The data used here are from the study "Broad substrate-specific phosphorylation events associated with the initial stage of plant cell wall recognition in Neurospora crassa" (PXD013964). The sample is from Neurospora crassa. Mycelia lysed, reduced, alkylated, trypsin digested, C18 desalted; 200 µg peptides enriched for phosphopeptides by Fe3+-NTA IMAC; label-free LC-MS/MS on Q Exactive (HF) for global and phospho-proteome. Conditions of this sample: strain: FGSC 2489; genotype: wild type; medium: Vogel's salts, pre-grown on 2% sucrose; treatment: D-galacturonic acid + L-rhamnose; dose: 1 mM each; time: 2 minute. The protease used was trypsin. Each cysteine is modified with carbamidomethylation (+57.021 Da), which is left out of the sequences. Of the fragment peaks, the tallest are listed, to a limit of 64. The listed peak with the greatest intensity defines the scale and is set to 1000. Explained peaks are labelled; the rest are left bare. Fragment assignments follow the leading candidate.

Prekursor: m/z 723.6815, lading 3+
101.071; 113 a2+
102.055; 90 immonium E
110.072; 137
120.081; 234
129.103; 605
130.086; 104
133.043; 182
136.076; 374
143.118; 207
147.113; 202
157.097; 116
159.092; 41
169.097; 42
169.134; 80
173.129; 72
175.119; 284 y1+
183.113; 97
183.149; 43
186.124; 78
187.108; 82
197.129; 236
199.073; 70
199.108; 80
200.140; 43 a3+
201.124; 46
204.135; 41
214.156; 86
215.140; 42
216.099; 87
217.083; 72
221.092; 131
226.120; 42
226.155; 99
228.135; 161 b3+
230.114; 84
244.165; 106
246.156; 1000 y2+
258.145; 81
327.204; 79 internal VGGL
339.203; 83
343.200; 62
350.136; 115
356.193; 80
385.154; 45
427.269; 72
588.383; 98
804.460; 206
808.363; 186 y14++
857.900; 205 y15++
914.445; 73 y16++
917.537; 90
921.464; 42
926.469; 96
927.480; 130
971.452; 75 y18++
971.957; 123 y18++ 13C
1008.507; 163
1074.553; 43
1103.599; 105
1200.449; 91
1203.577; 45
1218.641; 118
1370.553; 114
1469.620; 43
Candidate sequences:
#1 GAVGGLVGLPEEDDEDRVDAR: 90%
Precursor error: -5.5 ppm; Intensity explained: 29%; Bonds covered: 6 of 20; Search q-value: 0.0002; Organism: Neurospora crassa; Precursor neutral mass: 2168.023 Da; Order not shown by the fragments: G1-V3, G8-D19